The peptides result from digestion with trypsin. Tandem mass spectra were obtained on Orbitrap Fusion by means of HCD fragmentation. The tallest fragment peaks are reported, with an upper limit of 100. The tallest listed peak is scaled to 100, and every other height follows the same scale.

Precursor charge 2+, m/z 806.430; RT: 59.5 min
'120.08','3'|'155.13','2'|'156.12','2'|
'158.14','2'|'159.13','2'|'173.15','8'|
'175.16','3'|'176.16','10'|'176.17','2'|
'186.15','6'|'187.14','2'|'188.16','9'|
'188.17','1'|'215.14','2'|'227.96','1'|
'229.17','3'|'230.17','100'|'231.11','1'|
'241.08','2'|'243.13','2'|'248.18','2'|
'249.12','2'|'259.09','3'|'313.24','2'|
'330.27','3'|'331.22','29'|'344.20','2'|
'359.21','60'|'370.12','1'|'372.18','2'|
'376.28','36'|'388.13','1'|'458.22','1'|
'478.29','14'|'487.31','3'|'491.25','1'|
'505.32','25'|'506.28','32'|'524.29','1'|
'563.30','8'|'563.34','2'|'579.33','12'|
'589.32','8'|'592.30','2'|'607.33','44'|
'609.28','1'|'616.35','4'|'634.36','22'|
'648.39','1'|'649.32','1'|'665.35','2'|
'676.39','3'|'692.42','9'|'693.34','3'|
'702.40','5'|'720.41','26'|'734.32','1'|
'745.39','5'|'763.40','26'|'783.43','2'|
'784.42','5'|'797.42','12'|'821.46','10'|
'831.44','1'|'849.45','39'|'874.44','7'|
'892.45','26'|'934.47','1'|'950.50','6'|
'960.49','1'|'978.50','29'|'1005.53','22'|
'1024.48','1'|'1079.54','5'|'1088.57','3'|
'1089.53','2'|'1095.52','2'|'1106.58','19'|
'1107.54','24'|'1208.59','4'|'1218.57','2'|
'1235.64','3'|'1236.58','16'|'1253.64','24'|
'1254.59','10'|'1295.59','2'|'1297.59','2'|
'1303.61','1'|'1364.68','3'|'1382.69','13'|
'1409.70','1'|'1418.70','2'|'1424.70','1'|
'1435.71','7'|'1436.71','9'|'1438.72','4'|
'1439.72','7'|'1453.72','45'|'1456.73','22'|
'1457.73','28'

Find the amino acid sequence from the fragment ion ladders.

The 2+ precursor ion, m/z 806.430, has neutral mass 1610.845 Da.

From a start of water plus a proton (19.018), the y ions read from the C-terminal end:
y1 376.28: +357.26 = K(+229.16)
y2 505.32: +129.04 = E
y3 634.36: +129.04 = E
y4 763.40: +129.04 = E
y5 892.45: +129.05 = E
y6 1005.53: +113.08 = L/I
y7 1106.58: +101.05 = T
y8 1253.64: +147.06 = F
The whole peptide (MH+) lies 358.21 above the last y ion, matching E with the terminal +229.16

The b-ion series, read from the N-terminus, with a start of 1.007 (one proton):
b1 359.21: +358.20 = E with the terminal +229.16
b2 506.28: +147.07 = F
b3 607.33: +101.05 = T
b4 720.41: +113.08 = L/I
b5 849.45: +129.04 = E
b6 978.50: +129.05 = E
b7 1107.54: +129.04 = E
b8 1236.58: +129.04 = E
Subtracting water and the last b ion from MH+: 357.26 = K(+229.16)

Match: (tmt)-EFTLEEEEK(tmt), calculated mass 1610.845 Da. The masses do not tell L from I, so that choice is not read from the ladders.

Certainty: very high, 99%
Fragment matches: [(120.08, "Imm-F"), (187.14, "int. TL-CO"), (215.14, "int. TL"), (230.17, "cleaved tag"), (231.11, "int. FT-H2O"), (241.08, "int. EE-H2O"), (243.13, "int. LE"), (249.12, "int. FT"), (259.09, "int. EE"), (331.22, "a1"), (359.21, "b1"), (370.12, "int. EEE-H2O"), (372.18, "int. LEE"), (376.28, "y1"), (388.13, "int. EEE"), (478.29, "a2"), (487.31, "y2-H2O"), (491.25, "int. FTLE"), (505.32, "y2"), (506.28, "b2"), (579.33, "a3"), (589.32, "b3-H2O"), (607.33, "b3"), (616.35, "y3-H2O"), (634.36, "y3"), (692.42, "a4"), (702.40, "b4-H2O"), (720.41, "b4"), (745.39, "y4-H2O"), (763.40, "y4"), (797.42, "precursor-H2O++"), (821.46, "a5"), (831.44, "b5-H2O"), (849.45, "b5"), (874.44, "y5-H2O"), (892.45, "y5"), (950.50, "a6"), (960.49, "b6-H2O"), (978.50, "b6"), (1005.53, "y6"), (1079.54, "a7"), (1088.57, "y7-H2O"), (1089.53, "b7-H2O"), (1106.58, "y7"), (1107.54, "b7"), (1208.59, "a8"), (1218.57, "b8-H2O"), (1235.64, "y8-H2O"), (1236.58, "b8"), (1253.64, "y8")]